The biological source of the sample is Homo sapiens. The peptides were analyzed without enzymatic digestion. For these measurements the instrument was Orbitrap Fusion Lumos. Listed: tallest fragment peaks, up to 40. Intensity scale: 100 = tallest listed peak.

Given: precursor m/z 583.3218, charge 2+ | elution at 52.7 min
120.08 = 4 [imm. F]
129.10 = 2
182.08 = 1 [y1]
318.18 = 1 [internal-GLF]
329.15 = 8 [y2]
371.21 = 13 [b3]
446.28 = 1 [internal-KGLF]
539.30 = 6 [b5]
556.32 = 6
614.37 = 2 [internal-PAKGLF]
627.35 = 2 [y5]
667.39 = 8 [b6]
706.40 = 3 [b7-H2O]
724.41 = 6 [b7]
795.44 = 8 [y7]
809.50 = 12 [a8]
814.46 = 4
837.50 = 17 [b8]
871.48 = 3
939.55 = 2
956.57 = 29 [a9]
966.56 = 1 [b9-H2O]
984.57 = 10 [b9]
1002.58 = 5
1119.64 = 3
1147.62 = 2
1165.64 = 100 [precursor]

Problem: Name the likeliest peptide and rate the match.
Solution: RVDPAKGLFY (confident)

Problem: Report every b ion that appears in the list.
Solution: b3, b5, b6, b7, b8 and b9.